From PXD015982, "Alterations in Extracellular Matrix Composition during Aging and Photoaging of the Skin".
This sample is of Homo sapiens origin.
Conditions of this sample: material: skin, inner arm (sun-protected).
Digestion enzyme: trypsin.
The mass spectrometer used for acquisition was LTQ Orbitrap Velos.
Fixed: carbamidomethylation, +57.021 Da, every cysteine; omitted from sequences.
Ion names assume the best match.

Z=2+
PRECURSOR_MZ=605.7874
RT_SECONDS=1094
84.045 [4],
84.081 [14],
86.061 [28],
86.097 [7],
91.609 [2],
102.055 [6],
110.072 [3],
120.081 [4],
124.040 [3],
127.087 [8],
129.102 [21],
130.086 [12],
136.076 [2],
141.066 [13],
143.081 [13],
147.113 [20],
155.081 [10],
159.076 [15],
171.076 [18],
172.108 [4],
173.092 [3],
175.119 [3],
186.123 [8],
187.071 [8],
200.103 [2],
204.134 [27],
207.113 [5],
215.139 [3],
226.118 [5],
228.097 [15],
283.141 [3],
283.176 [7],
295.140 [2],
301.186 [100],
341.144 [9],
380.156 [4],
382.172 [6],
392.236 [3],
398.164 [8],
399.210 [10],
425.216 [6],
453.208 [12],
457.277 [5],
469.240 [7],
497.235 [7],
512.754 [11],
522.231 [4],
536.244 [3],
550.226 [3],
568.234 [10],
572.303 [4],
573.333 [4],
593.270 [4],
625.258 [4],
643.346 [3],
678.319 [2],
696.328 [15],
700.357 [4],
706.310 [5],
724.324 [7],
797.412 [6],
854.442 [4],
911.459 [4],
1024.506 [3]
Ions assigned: [(147.113, "y1"), (204.134, "y2"), (301.186, "y3"), (457.277, "y5"), (572.303, "y6"), (643.346, "y7"), (700.357, "y8"), (797.412, "y9"), (399.210, "y9^2"), (854.442, "y10"), (911.459, "y11"), (1024.506, "y12"), (512.754, "y12^2"), (187.071, "b2"), (568.234, "b7"), (129.102, "y1-H2O"), (130.086, "y1-NH3"), (186.123, "y2-H2O"), (283.176, "y3-H2O"), (550.226, "b7-H2O"), (159.076, "a2"), (127.087, "int. GP-CO"), (143.081, "int. P(ox)G-CO"), (155.081, "int. GP"), (171.076, "int. P(ox)G"), (226.118, "int. PGA"), (228.097, "int. P(ox)GG"), (283.141, "int. GPGA"), (341.144, "int. PGAD"), (382.172, "int. P(ox)GGPG"), (398.164, "int. PGADG"), (453.208, "int. P(ox)GGPGA"), (497.235, "int. PGADGV"), (84.045, "E-H2O immonium"), (84.081, "K-NH3 immonium"), (102.055, "E immonium")]
Possible peptides:
- GEP(ox)GGPGADGVPGK - 90%
Mods: oxidation on P3
Theoretical neutral mass: 1209.5626 Da
Mass error: -1.9 ppm
Share of listed intensity explained: 74%
Backbone bonds with an ion: 11 of 13
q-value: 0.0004
Source protein: Collagen alpha-1(III) chain (COL3A1, P02461)
Protein positions: 744-757
Organism: Homo sapiens
Measured neutral mass: 1209.560 Da